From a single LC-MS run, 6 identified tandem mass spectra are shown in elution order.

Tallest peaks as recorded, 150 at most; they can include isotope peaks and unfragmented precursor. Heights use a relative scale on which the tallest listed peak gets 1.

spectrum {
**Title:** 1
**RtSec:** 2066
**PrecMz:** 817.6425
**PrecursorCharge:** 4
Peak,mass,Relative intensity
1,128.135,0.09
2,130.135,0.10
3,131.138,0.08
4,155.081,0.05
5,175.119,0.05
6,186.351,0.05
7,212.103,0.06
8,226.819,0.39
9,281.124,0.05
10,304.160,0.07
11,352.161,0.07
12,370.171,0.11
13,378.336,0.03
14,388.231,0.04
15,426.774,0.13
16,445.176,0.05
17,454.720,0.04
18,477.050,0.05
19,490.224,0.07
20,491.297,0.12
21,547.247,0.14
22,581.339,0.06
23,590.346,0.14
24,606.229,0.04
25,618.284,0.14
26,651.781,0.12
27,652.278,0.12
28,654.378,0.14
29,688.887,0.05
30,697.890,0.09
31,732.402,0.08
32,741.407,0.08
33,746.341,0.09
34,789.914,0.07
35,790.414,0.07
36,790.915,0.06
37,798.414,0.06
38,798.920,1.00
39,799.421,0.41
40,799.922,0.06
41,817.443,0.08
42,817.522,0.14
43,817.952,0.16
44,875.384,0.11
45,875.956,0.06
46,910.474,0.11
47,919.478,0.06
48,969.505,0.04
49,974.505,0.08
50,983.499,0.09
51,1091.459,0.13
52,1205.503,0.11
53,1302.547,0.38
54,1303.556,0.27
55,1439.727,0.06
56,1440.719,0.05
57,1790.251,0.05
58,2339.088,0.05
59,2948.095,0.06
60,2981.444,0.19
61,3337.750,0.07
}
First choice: (tmtpro)-K(tmtpro)DEPTQSSDPGSQPNSEEQAGGEER (99%)
Peak identities: 175.119 y1 | 304.160 y2 | 490.224 y4 | 547.247 y5 | 618.284 y6 | 746.341 y7 | 875.384 y8 | 1091.459 y10 | 1205.503 y11 | 1302.547 y12 | 651.781 y12(2+) | 426.774 b2(2+) | 491.297 b3(2+) | 590.346 b5(2+) | 654.378 b6(2+) | 697.890 b7(2+) | 741.407 b8(2+) | 798.920 b9(2+) | 875.956 b11(2+) | 919.478 b12(2+) | 983.499 b13(2+) | 581.339 b5-H2O(2+) | 688.887 b7-H2O(2+) | 732.402 b8-H2O(2+) | 789.914 b9-H2O(2+) | 910.474 b12-H2O(2+) | 974.505 b13-H2O(2+) | 155.081 internal PG | 212.103 internal PN | 370.171 internal PGSQ | 128.135 tag reporter | 130.135 tag reporter | 131.138 tag reporter | 652.278 y12(2+)+i | 790.414 b9-H2O(2+)+i | 790.915 b9-H2O(2+)+2i | 799.421 b9(2+)+i | 799.922 b9(2+)+2i | 1303.556 y12+i

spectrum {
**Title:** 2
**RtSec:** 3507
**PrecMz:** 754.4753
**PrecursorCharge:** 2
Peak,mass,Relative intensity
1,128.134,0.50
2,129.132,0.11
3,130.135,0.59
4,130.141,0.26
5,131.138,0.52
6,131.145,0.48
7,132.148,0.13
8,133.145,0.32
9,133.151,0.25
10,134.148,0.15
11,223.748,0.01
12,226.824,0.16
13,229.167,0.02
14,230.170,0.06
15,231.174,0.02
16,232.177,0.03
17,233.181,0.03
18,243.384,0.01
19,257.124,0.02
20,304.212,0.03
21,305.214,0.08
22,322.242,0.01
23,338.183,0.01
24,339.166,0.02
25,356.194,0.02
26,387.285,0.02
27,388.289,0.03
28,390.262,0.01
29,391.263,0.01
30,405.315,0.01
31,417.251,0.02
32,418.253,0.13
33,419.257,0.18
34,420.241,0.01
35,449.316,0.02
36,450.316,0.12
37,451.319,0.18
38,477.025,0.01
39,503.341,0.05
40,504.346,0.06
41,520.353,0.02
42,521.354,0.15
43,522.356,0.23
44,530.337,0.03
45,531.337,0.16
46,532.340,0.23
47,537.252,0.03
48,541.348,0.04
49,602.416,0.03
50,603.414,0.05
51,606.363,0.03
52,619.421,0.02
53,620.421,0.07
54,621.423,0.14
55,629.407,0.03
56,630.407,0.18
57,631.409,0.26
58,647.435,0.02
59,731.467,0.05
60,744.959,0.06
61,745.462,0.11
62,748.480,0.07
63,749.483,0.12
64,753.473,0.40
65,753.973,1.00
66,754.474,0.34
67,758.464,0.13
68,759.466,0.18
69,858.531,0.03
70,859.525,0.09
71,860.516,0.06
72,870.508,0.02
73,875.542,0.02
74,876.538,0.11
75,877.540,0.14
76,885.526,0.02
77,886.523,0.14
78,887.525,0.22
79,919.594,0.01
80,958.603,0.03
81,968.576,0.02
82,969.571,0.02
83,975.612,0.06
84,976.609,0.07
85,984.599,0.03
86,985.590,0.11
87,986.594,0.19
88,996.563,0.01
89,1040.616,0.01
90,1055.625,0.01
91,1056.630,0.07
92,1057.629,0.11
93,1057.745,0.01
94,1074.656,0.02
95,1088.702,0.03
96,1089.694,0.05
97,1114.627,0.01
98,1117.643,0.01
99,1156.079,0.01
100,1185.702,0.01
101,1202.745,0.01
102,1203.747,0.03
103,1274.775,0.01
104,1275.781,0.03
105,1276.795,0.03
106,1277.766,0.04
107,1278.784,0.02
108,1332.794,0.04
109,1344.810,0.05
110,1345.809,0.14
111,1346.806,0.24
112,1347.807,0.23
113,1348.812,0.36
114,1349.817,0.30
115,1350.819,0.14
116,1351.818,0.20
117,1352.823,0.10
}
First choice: (tmtpro)-NLVQQVAK(tmtpro) (99%)
Peak identities: 451.319 y1 | 522.356 y2 | 621.423 y3 | 749.483 y4 | 877.540 y5 | 976.609 y6 | 1089.694 y7 | 419.257 b1 | 532.340 b2 | 631.409 b3 | 759.466 b4 | 887.525 b5 | 986.594 b6 | 1057.629 b7 | 731.467 y4-H2O | 860.516 y5-NH3 | 968.576 b6-H2O | 504.346 a2 | 603.414 a3 | 859.525 a5 | 958.603 a6 | 754.474 precursor(2+) | 356.194 internal VQQ | 305.214 tag ion | 128.134 tag reporter | 129.132 tag reporter | 130.135 tag reporter | 130.141 tag reporter | 131.138 tag reporter | 131.145 tag reporter | 132.148 tag reporter | 133.145 tag reporter | 133.151 tag reporter | 134.148 tag reporter | 969.571 b6-H2O+i

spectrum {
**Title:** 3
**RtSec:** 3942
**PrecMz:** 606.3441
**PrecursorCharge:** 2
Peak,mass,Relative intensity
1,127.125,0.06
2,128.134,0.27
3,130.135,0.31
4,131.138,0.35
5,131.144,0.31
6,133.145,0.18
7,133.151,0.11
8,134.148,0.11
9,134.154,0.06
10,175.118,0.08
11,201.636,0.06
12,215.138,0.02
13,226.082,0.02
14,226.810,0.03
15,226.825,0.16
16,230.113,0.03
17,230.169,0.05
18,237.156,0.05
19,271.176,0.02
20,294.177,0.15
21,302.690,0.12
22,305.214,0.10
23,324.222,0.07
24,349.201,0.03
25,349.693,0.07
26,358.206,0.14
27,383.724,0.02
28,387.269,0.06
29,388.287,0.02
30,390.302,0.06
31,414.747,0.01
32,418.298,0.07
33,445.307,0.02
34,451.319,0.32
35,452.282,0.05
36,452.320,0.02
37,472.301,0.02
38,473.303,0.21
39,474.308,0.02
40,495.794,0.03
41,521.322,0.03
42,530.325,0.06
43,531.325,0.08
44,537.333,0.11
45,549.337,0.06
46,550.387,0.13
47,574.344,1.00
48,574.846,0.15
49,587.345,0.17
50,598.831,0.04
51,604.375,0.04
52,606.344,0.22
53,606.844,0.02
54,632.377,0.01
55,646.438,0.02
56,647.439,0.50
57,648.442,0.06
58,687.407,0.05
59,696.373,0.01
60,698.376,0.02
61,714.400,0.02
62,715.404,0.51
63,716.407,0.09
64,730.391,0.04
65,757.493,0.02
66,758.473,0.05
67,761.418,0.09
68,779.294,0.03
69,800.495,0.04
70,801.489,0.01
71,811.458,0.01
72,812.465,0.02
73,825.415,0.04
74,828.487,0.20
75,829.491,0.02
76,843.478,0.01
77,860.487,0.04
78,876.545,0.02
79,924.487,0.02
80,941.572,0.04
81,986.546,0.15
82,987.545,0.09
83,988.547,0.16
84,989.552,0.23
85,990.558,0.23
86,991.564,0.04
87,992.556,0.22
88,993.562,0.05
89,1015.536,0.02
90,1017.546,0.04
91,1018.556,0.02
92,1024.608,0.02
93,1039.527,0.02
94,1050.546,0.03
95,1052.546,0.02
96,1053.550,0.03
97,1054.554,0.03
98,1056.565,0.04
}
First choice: (tmtpro)-IMM(ox)EVIR (90%)
Peak identities: 175.118 y1 | 387.269 y3 | 418.298 b1 | 549.337 b2 | 696.373 b3 | 825.415 b4 | 924.487 b5 | 271.176 y2-NH3 | 730.391 y6-CH4SO | 531.325 b2-H2O | 632.377 b3-CH4SO | 761.418 b4-CH4SO | 860.487 b5-CH4SO | 390.302 a1 | 574.344 precursor-CH4SO(2+) | 606.344 precursor(2+) | 305.214 tag ion | 127.125 tag reporter | 128.134 tag reporter | 130.135 tag reporter | 131.138 tag reporter | 131.144 tag reporter | 133.145 tag reporter | 133.151 tag reporter | 134.148 tag reporter | 134.154 tag reporter | 574.846 precursor-CH4SO(2+)+i | 606.844 precursor(2+)+i

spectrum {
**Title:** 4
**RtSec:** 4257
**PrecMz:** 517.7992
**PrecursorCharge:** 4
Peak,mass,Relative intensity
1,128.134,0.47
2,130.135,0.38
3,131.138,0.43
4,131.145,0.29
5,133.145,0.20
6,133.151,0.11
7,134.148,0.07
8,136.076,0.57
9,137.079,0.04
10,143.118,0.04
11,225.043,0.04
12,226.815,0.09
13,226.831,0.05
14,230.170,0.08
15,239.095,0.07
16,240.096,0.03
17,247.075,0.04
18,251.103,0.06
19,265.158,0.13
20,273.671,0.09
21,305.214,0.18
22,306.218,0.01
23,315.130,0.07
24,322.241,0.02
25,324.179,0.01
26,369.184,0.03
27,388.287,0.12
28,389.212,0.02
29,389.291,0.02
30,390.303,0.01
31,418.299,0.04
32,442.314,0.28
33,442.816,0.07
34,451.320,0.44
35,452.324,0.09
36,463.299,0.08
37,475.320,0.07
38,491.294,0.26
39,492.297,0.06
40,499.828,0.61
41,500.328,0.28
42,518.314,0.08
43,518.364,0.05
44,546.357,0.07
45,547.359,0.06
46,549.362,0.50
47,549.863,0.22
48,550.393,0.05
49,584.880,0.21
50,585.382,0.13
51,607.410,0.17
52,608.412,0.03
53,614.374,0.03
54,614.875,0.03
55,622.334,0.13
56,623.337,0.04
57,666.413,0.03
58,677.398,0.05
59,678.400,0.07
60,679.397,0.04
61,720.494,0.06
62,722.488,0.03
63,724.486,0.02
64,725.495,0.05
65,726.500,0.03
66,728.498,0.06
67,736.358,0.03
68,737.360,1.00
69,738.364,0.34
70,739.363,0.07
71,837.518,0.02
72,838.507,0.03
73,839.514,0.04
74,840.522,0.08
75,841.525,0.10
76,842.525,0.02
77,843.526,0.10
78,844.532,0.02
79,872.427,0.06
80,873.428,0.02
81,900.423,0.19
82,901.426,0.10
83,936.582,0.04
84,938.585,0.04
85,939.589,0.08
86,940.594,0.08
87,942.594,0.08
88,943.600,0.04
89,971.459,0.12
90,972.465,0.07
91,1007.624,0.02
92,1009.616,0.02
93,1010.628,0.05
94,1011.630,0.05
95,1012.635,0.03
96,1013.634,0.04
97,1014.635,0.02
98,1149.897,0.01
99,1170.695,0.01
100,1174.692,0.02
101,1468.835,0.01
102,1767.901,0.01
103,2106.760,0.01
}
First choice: (tmtpro)-WMDYAVDK(tmtpro)K(tmtpro) (99%)
Peak identities: 451.320 y1 | 442.314 y2(2+) | 499.828 y3(2+) | 549.362 y4(2+) | 584.880 y5(2+) | 666.413 y6(2+) | 491.294 b1 | 622.334 b2 | 737.360 b3 | 900.423 b4 | 971.459 b5 | 463.299 a1 | 872.427 a4 | 247.075 internal MD | 136.076 Imm-Y | 305.214 tag ion | 128.134 tag reporter | 130.135 tag reporter | 131.138 tag reporter | 131.145 tag reporter | 133.145 tag reporter | 133.151 tag reporter | 134.148 tag reporter | 137.079 Imm-Y+i | 306.218 tag ion+i | 442.816 y2(2+)+i | 452.324 y1+i | 492.297 b1+i | 500.328 y3(2+)+i | 549.863 y4(2+)+i | 585.382 y5(2+)+i | 623.337 b2+i | 738.364 b3+i | 739.363 b3+2i | 873.428 a4+i | 901.426 b4+i | 972.465 b5+i

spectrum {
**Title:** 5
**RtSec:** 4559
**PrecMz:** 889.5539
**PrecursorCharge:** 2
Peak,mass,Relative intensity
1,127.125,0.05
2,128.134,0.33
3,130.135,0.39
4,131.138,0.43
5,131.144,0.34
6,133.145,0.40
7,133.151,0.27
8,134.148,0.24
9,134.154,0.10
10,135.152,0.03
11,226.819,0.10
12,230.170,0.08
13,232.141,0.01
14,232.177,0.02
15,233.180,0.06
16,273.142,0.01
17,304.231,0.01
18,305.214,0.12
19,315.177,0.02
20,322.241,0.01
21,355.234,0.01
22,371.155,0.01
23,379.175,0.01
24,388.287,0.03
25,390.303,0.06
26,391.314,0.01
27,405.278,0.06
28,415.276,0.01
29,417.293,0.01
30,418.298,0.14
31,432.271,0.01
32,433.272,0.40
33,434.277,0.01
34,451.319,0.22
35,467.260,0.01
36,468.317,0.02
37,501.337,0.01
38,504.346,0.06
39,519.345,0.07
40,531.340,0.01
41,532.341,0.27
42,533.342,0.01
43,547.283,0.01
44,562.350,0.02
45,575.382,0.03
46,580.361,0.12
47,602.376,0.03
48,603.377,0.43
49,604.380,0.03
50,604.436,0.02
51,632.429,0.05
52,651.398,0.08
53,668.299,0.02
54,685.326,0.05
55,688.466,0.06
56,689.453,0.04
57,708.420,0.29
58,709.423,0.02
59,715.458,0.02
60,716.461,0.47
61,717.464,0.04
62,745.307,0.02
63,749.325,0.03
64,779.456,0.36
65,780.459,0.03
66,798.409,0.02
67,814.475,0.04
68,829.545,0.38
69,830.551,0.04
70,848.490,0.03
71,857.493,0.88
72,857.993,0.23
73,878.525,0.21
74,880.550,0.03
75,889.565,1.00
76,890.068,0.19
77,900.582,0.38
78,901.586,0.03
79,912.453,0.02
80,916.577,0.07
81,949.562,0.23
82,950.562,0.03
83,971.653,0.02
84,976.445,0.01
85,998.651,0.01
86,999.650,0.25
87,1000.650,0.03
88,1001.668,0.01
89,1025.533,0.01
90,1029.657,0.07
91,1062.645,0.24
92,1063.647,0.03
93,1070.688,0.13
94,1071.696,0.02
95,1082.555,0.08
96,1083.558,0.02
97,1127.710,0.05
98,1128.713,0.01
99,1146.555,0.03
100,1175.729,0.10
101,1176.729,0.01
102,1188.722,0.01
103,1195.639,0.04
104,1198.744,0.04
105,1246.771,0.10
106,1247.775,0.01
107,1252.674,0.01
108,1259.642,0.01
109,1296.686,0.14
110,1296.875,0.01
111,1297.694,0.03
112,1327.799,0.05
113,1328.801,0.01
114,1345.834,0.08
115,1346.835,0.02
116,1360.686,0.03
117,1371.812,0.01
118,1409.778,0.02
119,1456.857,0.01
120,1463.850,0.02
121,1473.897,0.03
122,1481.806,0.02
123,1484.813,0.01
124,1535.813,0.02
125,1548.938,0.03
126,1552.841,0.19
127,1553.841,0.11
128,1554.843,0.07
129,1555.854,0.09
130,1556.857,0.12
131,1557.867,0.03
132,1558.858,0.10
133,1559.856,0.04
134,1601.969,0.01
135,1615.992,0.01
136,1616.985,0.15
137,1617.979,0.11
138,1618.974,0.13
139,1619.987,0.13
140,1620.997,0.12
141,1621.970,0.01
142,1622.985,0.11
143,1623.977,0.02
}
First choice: (tmtpro)-QVAILAVAGAEK(tmtpro) (99%)
Peak identities: 451.319 y1 | 580.361 y2 | 651.398 y3 | 708.420 y4 | 779.456 y5 | 878.525 y6 | 949.562 y7 | 1062.645 y8 | 1175.729 y9 | 1246.771 y10 | 1345.834 y11 | 433.272 b1 | 532.341 b2 | 603.377 b3 | 716.461 b4 | 829.545 b5 | 900.582 b6 | 999.650 b7 | 1070.688 b8 | 1127.710 b9 | 1198.744 b10 | 1327.799 b11 | 562.350 y2-H2O | 405.278 a1 | 504.346 a2 | 575.382 a3 | 688.466 a4 | 971.653 a7 | 880.550 precursor-H2O(2+) | 355.234 internal LAVA | 305.214 tag ion | 127.125 tag reporter | 128.134 tag reporter | 130.135 tag reporter | 131.138 tag reporter | 131.144 tag reporter | 133.145 tag reporter | 133.151 tag reporter | 134.148 tag reporter | 134.154 tag reporter | 135.152 tag reporter | 434.277 b1+i | 533.342 b2+i | 604.380 b3+i | 709.423 y4+i | 717.464 b4+i | 780.459 y5+i | 830.551 b5+i | 901.586 b6+i | 950.562 y7+i | 1000.650 b7+i | 1063.647 y8+i | 1071.696 b8+i | 1128.713 b9+i | 1176.729 y9+i | 1247.775 y10+i | 1328.801 b11+i | 1346.835 y11+i

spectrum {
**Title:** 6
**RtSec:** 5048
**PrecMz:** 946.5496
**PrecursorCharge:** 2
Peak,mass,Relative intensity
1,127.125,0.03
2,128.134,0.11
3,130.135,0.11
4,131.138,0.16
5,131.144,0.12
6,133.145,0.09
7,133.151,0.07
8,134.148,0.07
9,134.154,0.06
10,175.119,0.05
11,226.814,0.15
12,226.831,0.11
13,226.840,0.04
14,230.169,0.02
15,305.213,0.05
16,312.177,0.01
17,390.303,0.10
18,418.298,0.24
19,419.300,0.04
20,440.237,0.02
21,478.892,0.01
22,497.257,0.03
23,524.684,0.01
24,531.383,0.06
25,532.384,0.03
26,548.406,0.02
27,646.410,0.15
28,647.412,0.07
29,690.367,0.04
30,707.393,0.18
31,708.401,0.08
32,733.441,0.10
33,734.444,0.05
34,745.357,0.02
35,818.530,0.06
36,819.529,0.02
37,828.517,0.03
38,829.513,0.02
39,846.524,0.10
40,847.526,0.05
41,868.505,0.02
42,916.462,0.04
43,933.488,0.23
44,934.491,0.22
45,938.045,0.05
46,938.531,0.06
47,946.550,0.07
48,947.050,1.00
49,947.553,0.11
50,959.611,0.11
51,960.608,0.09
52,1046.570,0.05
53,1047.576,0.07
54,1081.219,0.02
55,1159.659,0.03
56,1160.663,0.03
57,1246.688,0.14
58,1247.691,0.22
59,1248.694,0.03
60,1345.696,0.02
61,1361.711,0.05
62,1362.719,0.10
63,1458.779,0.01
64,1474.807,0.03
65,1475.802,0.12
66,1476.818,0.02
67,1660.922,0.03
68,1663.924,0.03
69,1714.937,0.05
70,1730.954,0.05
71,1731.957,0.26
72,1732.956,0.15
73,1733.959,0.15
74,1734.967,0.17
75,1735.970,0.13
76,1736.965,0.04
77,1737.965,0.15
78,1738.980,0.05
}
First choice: (tmtpro)-LIDSIIPEPLGGAHR (99%)
Peak identities: 175.119 y1 | 312.177 y2 | 440.237 y4 | 497.257 y5 | 707.393 y7 | 933.488 y9 | 1046.570 y10 | 1159.659 y11 | 1246.688 y12 | 1361.711 y13 | 1474.807 y14 | 418.298 b1 | 531.383 b2 | 646.410 b3 | 733.441 b4 | 846.524 b5 | 959.611 b6 | 690.367 y7-NH3 | 916.462 y9-NH3 | 828.517 b5-H2O | 390.303 a1 | 818.530 a5 | 946.550 precursor(2+) | 305.213 tag ion | 127.125 tag reporter | 128.134 tag reporter | 130.135 tag reporter | 131.138 tag reporter | 131.144 tag reporter | 133.145 tag reporter | 133.151 tag reporter | 134.148 tag reporter | 134.154 tag reporter | 419.300 b1+i | 532.384 b2+i | 647.412 b3+i | 708.401 y7+i | 734.444 b4+i | 819.529 a5+i | 829.513 b5-H2O+i | 847.526 b5+i | 934.491 y9+i | 960.608 b6+i | 1047.576 y10+i | 1160.663 y11+i

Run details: The sample was digested using trypsin. The experiment used Orbitrap Fusion Lumos as its mass spectrometer.